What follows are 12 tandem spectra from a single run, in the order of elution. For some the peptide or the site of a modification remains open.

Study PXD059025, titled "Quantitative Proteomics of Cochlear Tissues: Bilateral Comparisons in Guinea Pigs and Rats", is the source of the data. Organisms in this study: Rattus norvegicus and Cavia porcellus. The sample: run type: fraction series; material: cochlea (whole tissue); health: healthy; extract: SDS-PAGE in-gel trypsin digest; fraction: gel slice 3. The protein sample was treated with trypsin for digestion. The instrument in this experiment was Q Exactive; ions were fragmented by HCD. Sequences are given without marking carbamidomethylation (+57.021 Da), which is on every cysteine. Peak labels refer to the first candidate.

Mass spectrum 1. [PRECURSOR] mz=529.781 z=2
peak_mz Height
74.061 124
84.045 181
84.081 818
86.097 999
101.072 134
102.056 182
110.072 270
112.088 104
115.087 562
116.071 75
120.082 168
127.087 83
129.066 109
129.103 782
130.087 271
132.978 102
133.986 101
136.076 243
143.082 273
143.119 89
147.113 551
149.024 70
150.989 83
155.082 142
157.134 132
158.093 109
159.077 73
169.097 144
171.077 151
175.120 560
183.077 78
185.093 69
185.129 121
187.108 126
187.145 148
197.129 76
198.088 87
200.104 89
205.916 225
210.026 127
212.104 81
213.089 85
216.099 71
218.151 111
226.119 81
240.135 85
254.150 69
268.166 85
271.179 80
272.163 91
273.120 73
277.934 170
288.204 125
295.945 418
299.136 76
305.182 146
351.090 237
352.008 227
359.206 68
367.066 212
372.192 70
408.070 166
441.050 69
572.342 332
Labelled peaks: imm(T) = 74.06 | imm(E-H2O) = 84.05 | imm(K-NH3) = 84.08 | imm(E) = 102.06 | a2 = 115.09 | y1-H2O = 129.10 | y1-NH3 = 130.09 | b2 = 143.08 | y1 = 147.11 | b3 = 200.10 | y2 = 218.15 | y3 = 305.18 | y6 = 572.34
Suggested sequence: AAGGTEPAVSAK
Conf.: 0.99
From protein: Solute carrier family 3 member 2 (SLC3A2, H0VN31) | Protein's organism: Cavia porcellus | Neutral mass: 1057.547 Da | Stretches of unproven order: G4-E6, P7-V9

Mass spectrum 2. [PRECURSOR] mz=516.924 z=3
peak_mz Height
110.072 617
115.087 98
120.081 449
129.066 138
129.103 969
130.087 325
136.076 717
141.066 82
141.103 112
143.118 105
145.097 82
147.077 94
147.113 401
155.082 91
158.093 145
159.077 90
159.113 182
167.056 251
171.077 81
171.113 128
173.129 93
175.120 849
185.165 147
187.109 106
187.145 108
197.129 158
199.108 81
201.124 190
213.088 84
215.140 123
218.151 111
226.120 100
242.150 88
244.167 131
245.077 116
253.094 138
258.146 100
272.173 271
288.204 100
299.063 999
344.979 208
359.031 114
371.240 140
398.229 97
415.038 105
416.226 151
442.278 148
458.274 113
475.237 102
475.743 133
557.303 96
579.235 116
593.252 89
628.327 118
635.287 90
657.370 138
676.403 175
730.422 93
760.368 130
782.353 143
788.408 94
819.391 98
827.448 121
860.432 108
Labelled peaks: imm(H) = 110.07 | y1-H2O = 129.10 | y1-NH3 = 130.09 | imm(Y) = 136.08 | y1 = 147.11 | b2-NH3 = 199.11 | y2-NH3 = 201.12 | y2 = 218.15 | y5 = 628.33
Suggested sequence: KSVDEYAQCHLAK
Conf.: 0.90
From protein: Transferrin-like domain-containing protein (Tf, A0A286XED8) | Protein's organism: Cavia porcellus | Neutral mass: 1547.750 Da | Stretches of unproven order: K1-Q8, C9-L11

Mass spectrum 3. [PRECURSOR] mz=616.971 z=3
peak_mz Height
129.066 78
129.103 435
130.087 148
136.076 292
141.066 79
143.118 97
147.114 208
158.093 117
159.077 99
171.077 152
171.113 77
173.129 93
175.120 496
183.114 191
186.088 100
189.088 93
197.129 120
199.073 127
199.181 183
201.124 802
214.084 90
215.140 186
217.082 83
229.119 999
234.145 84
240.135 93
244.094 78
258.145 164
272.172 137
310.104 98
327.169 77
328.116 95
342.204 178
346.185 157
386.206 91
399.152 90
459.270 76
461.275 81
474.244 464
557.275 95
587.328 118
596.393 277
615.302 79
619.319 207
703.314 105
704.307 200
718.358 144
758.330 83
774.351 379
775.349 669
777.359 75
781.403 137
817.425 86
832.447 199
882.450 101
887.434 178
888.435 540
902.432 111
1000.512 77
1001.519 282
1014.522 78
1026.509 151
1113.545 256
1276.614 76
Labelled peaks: imm(Y) = 136.08 | y1-NH3 = 158.09 | y1 = 175.12 | a2 = 201.12 | b2 = 229.12 | internal-GSI-H2O = 240.14 | internal-GSI = 258.15 | y3 = 346.19 | y4 = 459.27 | y11^2 = 557.28 | y5 = 587.33 | y7 = 781.40 | y8 = 882.45 | y10 = 1026.51 | y11 = 1113.55 | y12 = 1276.61
Suggested sequence: EVSGSIYSGSTGHQIGNR
Conf.: 0.99
From protein: Protein FAM234A (FAM234A, H0VJ74) | Protein's organism: Cavia porcellus | Neutral mass: 1847.891 Da | Stretches of unproven order: E1-V2, S3-I6, G9-S10, G12-H13, G16-N17

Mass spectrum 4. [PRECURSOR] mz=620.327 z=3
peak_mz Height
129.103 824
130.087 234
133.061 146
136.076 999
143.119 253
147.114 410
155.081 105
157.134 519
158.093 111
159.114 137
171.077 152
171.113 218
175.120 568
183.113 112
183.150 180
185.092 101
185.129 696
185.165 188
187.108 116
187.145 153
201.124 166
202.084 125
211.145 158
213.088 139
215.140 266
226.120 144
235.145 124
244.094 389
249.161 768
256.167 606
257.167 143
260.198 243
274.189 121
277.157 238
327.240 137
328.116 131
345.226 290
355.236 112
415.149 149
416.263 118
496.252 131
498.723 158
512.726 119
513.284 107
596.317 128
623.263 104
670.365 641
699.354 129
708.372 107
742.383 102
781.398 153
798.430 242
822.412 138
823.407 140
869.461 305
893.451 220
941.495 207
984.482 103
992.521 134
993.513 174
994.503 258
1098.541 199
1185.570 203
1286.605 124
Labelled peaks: y1-H2O = 129.10 | y1-NH3 = 130.09 | imm(Y) = 136.08 | y1 = 147.11 | y3^2 = 187.15 | a2 = 249.16 | y2 = 260.20 | b2 = 277.16 | internal-PDD = 328.12 | internal-SPDD = 415.15 | y13^2 = 742.38 | y8 = 941.50
Suggested sequence: LYVSPDDKTSNEHILK
Conf.: 0.90
From protein: Phosphate regulating endopeptidase X-linked (PHEX, H0V779) | Protein's organism: Cavia porcellus | Neutral mass: 1857.959 Da | Stretches of unproven order: L1-Y2, S4-K8, T9-H13

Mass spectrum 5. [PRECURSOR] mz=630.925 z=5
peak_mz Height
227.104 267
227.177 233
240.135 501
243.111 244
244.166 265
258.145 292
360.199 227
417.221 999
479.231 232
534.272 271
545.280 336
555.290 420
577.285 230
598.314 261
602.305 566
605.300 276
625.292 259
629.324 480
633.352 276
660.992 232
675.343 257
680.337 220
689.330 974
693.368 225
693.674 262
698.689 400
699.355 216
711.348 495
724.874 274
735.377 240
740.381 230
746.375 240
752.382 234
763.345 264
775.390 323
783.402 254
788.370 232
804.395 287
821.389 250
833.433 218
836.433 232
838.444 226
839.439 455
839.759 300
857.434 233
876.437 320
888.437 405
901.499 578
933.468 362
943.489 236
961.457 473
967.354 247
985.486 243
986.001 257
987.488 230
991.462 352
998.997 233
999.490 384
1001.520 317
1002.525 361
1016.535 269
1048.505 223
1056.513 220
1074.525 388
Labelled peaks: y4 = 360.20 | y5 = 417.22 | y7 = 545.28 | y8 = 602.31 | y9 = 689.33 | b27^3 = 888.44 | y20^2 = 933.47
Suggested sequence: GTPPPGEPELGRPGSERPEHTGLLSGGAGGGAR
Conf.: 0.60
Other contenders: none of these - 0.40
Neutral mass: 3149.589 Da

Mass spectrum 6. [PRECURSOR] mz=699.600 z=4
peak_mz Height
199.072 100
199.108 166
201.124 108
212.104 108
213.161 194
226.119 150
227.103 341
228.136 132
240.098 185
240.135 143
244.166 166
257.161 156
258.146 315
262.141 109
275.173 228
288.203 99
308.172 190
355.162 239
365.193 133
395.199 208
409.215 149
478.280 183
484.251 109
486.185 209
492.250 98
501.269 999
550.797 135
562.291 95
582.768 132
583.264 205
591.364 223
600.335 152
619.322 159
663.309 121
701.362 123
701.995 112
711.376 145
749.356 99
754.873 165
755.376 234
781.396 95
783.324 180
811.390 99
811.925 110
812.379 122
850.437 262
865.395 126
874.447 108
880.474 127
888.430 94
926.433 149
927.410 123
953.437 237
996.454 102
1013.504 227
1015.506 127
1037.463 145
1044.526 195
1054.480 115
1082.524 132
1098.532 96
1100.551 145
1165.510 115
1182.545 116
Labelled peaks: y2-H2O = 257.16 | y2-NH3 = 258.15 | y2 = 275.17 | b3 = 308.17 | internal-PEQ = 355.16 | b4 = 365.19 | b5 = 478.28 | internal-PESGD = 486.19 | y4 = 501.27 | b6 = 591.36 | y5 = 600.34 | y6-NH3 = 711.38 | b16^2 = 811.93 | b9 = 850.44 | b10 = 1013.50 | b11-H2O = 1082.52 | b22^2 = 1098.53 | b11 = 1100.55
Suggested sequence: LGHGLLSGDYSKPAPESGDGEQVPEQK
Conf.: 0.90
From protein: Ubiquitin carboxyl-terminal hydrolase (USP5, H0VL76) | Protein's organism: Cavia porcellus | Neutral mass: 2794.371 Da | Stretches of unproven order: L1-H3, S7-D9, K12-E16, S17-Q22, P24-E25, Q26-K27

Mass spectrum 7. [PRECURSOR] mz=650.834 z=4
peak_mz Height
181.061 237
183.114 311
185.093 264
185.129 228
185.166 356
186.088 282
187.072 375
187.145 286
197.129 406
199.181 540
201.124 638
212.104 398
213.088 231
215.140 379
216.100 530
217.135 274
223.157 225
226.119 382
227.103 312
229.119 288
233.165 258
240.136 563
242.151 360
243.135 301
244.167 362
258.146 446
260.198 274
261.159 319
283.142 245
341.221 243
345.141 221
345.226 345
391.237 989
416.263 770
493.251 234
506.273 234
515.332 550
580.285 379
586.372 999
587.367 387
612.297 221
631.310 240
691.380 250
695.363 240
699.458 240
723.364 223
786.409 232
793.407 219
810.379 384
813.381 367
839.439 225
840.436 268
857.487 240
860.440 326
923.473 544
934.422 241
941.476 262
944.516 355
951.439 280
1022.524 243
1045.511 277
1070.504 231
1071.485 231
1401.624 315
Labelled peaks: b2 = 216.10 | b3 = 345.14 | y3 = 345.23 | y4 = 416.26 | y5 = 515.33 | y6 = 586.37 | y13-NH3^2 = 691.38 | y7 = 699.46 | b17^2 = 951.44
Suggested sequence: SQEKPGSDCVNRPPEGYLAVAAVR
Conf.: 0.90
From protein: Lactotransferrin (LTF, H0VHZ5) | Protein's organism: Cavia porcellus | Neutral mass: 2599.307 Da | Stretches of unproven order: S1-Q2, K4-Y17, A22-R24

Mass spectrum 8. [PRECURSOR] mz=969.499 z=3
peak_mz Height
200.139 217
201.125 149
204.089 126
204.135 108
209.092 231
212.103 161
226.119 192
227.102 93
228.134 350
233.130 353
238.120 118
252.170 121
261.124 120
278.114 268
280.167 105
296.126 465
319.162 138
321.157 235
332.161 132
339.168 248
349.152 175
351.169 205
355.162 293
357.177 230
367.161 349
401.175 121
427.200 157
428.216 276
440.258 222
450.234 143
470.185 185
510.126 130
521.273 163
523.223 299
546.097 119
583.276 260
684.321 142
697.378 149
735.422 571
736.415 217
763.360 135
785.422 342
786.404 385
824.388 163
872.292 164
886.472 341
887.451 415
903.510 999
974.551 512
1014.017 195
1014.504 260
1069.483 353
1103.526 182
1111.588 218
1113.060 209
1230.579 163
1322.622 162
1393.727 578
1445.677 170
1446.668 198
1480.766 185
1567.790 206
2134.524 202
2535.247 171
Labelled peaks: b2-H2O = 209.09 | internal-PAG = 226.12 | b2 = 227.10 | b3-H2O = 296.13 | internal-PAY = 332.16 | b4-H2O = 367.16 | y4 = 440.26 | y15^2 = 697.38 | y7 = 735.42 | y9-NH3 = 886.47 | y9 = 903.51 | y10 = 974.55 | y21^2 = 1014.02 | y11 = 1111.59 | y23^2 = 1113.06 | b13-NH3 = 1322.62 | y15 = 1393.73 | y16 = 1480.77 | y17 = 1567.79
Suggested sequence: EPSAPSIPTPAYQSSPAGGHAPAPPTPAPR
Conf.: 0.90
From protein: Programmed cell death 6-interacting protein (Pdcd6ip, H0V0D8) | Protein's organism: Cavia porcellus | Neutral mass: 2905.475 Da | Stretches of unproven order: E1-P2, S3-I7, P8-T9, P10-Q13, P16-G19, P22-A23, P24-T26, P27-R30

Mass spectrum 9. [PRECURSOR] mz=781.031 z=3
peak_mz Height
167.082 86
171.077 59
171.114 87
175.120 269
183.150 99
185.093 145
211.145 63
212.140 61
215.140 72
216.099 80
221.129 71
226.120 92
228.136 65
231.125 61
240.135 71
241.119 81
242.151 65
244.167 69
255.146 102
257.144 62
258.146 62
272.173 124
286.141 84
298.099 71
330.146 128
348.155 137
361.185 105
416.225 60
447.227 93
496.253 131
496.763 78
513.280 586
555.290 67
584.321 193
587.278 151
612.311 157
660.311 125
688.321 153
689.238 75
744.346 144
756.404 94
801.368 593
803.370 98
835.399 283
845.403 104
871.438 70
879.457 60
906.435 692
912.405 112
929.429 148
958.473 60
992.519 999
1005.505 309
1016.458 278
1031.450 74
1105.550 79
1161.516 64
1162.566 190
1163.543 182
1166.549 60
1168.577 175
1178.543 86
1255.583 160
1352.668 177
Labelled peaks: y1 = 175.12 | internal-APG = 226.12 | y2-NH3 = 255.15 | y5^2 = 257.14 | y2 = 272.17 | y4 = 416.23 | y5-NH3 = 496.25 | y5 = 513.28 | y6 = 584.32 | y7 = 744.35 | y8 = 801.37 | b7-H2O = 912.41 | y9 = 929.43 | y10 = 1016.46 | b8 = 1031.45 | b9-NH3 = 1161.52 | y11 = 1163.54 | b9 = 1178.54
Suggested sequence: IKHCEFDTFFSQGCAPGSPR
Conf.: 0.99
From protein: Transferrin-like domain-containing protein (Tf, H0UWJ0) | Protein's organism: Cavia porcellus | Neutral mass: 2340.071 Da | Stretches of unproven order: I1-T8, G17-S18

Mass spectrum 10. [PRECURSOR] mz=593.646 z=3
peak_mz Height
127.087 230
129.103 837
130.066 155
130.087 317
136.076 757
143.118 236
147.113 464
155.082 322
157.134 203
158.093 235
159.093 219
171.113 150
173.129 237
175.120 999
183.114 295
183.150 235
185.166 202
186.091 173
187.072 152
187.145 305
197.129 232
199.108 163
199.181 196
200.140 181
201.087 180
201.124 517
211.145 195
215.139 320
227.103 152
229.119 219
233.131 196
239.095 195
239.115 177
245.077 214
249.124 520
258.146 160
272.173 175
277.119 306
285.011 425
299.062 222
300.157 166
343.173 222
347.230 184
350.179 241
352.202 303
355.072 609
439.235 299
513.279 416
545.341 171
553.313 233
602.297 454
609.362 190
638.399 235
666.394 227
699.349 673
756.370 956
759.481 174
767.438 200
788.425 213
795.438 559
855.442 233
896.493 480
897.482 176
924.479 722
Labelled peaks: imm(Y) = 136.08 | y1-NH3 = 158.09 | y1 = 175.12 | b2 = 187.07 | b3 = 343.17 | y5^2 = 350.18 | y3 = 439.24 | b5 = 553.31 | y4 = 602.30 | a6 = 638.40 | b6 = 666.39 | y5 = 699.35 | y6 = 756.37 | y13-NH3^2 = 788.43 | b7 = 795.44 | y7 = 855.44 | a8 = 896.49 | b8 = 924.48
Suggested sequence: GERPLLEEVGPYTYR
Conf.: 0.99
From protein: Scavenger receptor class B member 2 (SCARB2, H0VMP9) | Protein's organism: Cavia porcellus | Neutral mass: 1777.916 Da | Stretches of unproven order: G1-E2, P4-L5, T13-Y14

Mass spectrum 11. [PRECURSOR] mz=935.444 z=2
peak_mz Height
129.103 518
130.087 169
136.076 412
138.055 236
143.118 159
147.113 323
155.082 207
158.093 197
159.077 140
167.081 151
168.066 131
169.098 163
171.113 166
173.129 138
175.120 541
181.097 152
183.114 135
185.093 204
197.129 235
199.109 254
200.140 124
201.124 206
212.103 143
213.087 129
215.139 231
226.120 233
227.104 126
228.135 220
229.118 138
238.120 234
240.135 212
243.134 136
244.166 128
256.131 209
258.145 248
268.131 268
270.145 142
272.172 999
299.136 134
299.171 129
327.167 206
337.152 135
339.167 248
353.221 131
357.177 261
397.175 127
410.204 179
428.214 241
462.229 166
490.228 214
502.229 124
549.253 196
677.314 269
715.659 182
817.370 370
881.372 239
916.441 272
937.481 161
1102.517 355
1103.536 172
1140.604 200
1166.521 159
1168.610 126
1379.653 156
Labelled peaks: y1-H2O = 129.10 | y1-NH3 = 130.09 | imm(Y) = 136.08 | y1 = 147.11 | a2 = 171.11 | b2-H2O = 181.10 | b2 = 199.11 | internal-PSA-H2O = 238.12 | internal-PSA = 256.13 | a3 = 258.15 | b3-H2O = 268.13 | internal-PSAA = 327.17 | b4-H2O = 339.17 | b4 = 357.18 | b5-H2O = 410.20 | b5 = 428.21 | internal-PSAAY = 490.23 | y5 = 549.25 | y7 = 677.31 | y9-CH4SO = 817.37 | y9 = 881.37 | y10-CH4SO = 916.44 | y11-CH4SO = 1102.52 | y11 = 1166.52
Suggested sequence: TPSAAYLWVGM(+15.99)GASDAEK
Conf.: 0.90
From protein: Gelsolin (GSN, H0VC89) | Protein's organism: Cavia porcellus | Neutral mass: 1868.873 Da | Stretches of unproven order: T1-P2, S3-A4, Y6-L7, W8-V9, G10-M11, G12-A13, S14-E17

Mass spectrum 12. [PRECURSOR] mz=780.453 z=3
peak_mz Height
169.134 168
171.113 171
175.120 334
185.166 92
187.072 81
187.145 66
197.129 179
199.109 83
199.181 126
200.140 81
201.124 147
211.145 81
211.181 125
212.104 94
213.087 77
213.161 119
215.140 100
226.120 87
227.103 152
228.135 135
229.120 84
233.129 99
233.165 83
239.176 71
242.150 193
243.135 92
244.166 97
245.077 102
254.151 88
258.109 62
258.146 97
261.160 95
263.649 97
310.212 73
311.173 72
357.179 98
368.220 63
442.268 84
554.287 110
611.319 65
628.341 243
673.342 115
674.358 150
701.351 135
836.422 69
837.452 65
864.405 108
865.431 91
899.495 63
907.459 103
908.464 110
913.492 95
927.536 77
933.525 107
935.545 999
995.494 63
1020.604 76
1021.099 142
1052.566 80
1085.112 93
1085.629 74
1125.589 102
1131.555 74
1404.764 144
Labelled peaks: b2 = 171.11 | y1 = 175.12 | internal-VAG = 228.14 | internal-AGE = 258.11 | internal-LPV = 310.21 | internal-NPV = 311.17 | b4 = 357.18 | y6-NH3 = 611.32 | y6 = 628.34 | y17^2 = 935.55 | y19^2 = 1020.60 | y19^2 iso1 = 1021.10 | y20^2 = 1085.11 | y13 = 1404.76
Suggested sequence: GLEGLPVLRPQQNPVLPVAGER
Conf.: 0.90
From protein: Methionine--tRNA ligase, cytoplasmic (MARS1, H0VMF1) | Protein's organism: Cavia porcellus | Neutral mass: 2338.337 Da | Stretches of unproven order: G1-L2, P6-R9, P10-L16, P17-E21